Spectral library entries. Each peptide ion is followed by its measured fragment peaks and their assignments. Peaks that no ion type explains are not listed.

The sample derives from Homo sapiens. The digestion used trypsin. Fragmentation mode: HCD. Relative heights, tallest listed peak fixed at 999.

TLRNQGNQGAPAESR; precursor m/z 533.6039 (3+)
141.102 (21) = internal-AP-CO
169.098 (20) = internal-AP
175.119 (24) = y1
187.145 (102) = a2
215.140 (27) = b2
243.109 (22) = internal-NQ
262.152 (138) = y2
280.146 (306) = y5²⁺
298.140 (19) = internal-PAE
300.131 (21) = internal-NQG
384.197 (44) = b7-NH3²⁺
391.196 (37) = y3
392.707 (57) = b7²⁺
399.203 (41) = y8-H2O²⁺
447.728 (21) = b8-H2O²⁺
448.224 (62) = b8-NH3²⁺
456.737 (86) = b8²⁺
462.231 (99) = y4
476.243 (39) = b9-H2O²⁺
476.734 (105) = b9-NH3²⁺
485.244 (144) = b9²⁺
511.761 (11) = b10-H2O²⁺
512.255 (29) = b10-NH3²⁺
541.273 (17) = y5-H2O
542.258 (45) = y5-NH3
559.284 (999) = y5
613.340 (50) = b5
630.321 (97) = y6
653.336 (20) = b6-NH3
670.362 (74) = b6
687.342 (305) = y7
692.835 (49) = y13²⁺
756.411 (20) = a7
767.382 (24) = b7-NH3
784.407 (114) = b7
798.380 (33) = y8-NH3
815.400 (45) = y8
912.463 (22) = b8
952.459 (32) = b9-NH3
969.490 (37) = b9
1023.490 (24) = b10-NH3
1040.524 (64) = b10
Confidence in the match: 0.99

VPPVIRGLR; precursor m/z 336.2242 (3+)
112.088 (33) = immonium R-NH3
157.109 (31) = y1-H2O
158.094 (36) = y1-NH3
169.135 (516) = a2
175.120 (292) = y1
197.130 (239) = b2
270.194 (15) = y2-H2O
270.850 (15) = y7³⁺
276.169 (16) = b3-H2O
303.201 (25) = y8³⁺
307.711 (31) = y5²⁺
345.227 (109) = y3
357.246 (42) = y6²⁺
397.259 (114) = y7-NH3²⁺
405.772 (999) = y7²⁺
445.790 (35) = y8-NH3²⁺
454.299 (187) = y8²⁺
466.316 (31) = internal-PVIR
484.303 (48) = y4-NH3
523.336 (33) = internal-PVIRG
597.387 (255) = y5-NH3
614.411 (21) = y5
620.390 (18) = internal-PPVIRG
636.424 (79) = internal-PVIRGL
696.457 (139) = y6-NH3
713.485 (14) = y6
793.506 (43) = y7-NH3
810.539 (15) = y7
Confidence in the match: 0.99

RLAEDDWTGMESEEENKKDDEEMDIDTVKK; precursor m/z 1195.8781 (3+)
129.103 (292) = y1-H2O
257.198 (75) = y2-H2O
275.209 (297) = y2
374.278 (59) = y3
470.274 (79) = b4
475.326 (343) = y4
585.303 (336) = b5
590.351 (90) = y5
700.330 (528) = b6
703.437 (263) = y6
886.414 (72) = b7
904.448 (124) = y15²⁺
949.510 (60) = y8
968.971 (72) = y16²⁺
987.457 (113) = b8
1044.478 (115) = b9
1074.988 (146) = b18²⁺
1075.488 (238) = b18²⁺ M+1
1078.545 (67) = y9
1132.492 (120) = b19²⁺
1141.524 (81) = y19²⁺
1175.516 (116) = b10
1176.526 (128) = b10 M+1
1189.878 (225) = prec-H2O³⁺
1190.205 (999) = prec-NH3³⁺
1207.590 (169) = y10
1254.527 (75) = b21²⁺
1304.555 (139) = b11
1305.574 (131) = y11-NH3
1319.043 (64) = b22²⁺
1322.615 (122) = y11
1437.649 (205) = y12
1442.096 (184) = b24²⁺
1501.143 (59) = y25²⁺
1520.638 (92) = b13
1556.147 (156) = b26²⁺
1565.745 (159) = y13
1606.680 (53) = b27²⁺
1649.683 (111) = b14
1656.210 (67) = b28²⁺
1656.707 (223) = b28²⁺ M+1
1778.709 (68) = b15
1779.723 (82) = b15 M+1
Confidence in the match: 0.99

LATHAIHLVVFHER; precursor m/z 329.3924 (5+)
110.073 (846) = immonium H
120.082 (318) = immonium F
145.098 (225) = internal-AT-CO
157.135 (121) = a2
173.094 (126) = internal-AT
175.120 (216) = y1
185.166 (204) = internal-LV-CO
209.105 (114) = internal-HA
213.161 (154) = internal-LV
221.116 (260) = y3²⁺
239.115 (129) = internal-TH
251.152 (112) = internal-IH
294.650 (247) = y4²⁺
304.163 (415) = y2
310.154 (160) = internal-ATH
322.190 (110) = internal-HAI
344.185 (271) = y5²⁺
346.197 (322) = y8³⁺
372.713 (209) = b7²⁺
381.191 (156) = internal-ATHA
393.719 (289) = y6²⁺
407.571 (176) = y10³⁺
423.241 (97) = b4
441.224 (621) = y3
450.261 (175) = y7²⁺
453.258 (436) = y11³⁺
459.250 (346) = internal-HAIH
486.940 (93) = y12³⁺
494.276 (112) = b5
518.792 (197) = y8²⁺
588.294 (999) = y4
687.363 (915) = y5
786.432 (428) = y6
899.515 (118) = y7
Confidence in the match: 0.99